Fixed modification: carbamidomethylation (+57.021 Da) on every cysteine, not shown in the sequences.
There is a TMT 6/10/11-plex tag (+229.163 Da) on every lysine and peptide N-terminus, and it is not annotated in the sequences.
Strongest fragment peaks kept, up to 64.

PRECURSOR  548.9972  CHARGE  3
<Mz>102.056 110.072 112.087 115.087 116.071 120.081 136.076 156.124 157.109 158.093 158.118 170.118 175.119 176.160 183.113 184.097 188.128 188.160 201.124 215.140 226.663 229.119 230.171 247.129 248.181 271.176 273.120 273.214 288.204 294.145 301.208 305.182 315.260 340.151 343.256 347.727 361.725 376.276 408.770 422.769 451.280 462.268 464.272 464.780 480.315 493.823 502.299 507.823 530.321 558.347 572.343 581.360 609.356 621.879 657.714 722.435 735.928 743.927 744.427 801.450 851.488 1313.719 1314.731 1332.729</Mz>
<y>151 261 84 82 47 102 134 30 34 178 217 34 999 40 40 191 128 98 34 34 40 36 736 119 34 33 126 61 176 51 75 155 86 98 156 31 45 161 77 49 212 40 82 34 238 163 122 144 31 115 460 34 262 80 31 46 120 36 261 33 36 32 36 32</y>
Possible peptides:
1. AKGEGIEVLDR	99%
Modified residues: only the fixed ones | Calculated monoisotopic mass: 1643.9612 Da | Intensity explained: 49% | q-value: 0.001 | Protein match: Liprin-beta-1 (Ppfibp1, Q8C8U0) | Precursor neutral mass: 1643.970 Da | Order not fixed by the main ion series: K2-E4, L9-D10
Ions assigned:
- y1+, 175.119
- tag ion, 230.171
- b7++, 572.343
- y6+, 744.427
- b5++, 451.280
- y1-NH3+, 158.093
- imm. E, 102.056
- b6++, 507.823
- y2-NH3+, 273.120
- y4+, 502.299
- b10++, 735.928
- imm. R-NH3, 112.087
- b8++, 621.879
- b1+, 301.208
- a1+, 273.214
- b4++, 422.769
- y1-H2O+, 157.109
- y7+, 801.450

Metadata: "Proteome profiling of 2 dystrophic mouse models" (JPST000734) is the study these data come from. The sample derives from Mus musculus. Sample conditions: strain: C57BL/6 background; material: tibialis anterior muscle; health: mixed: healthy and Duchenne muscular dystrophy models; time: 80 weeks of age; multiplexed genotypes: wild type, mdx, mdx52 (3 mice each); fraction: IEF fraction 62. Proteolysis: trypsin. The fragmentation method was HCD, and the measurements were made on Q Exactive.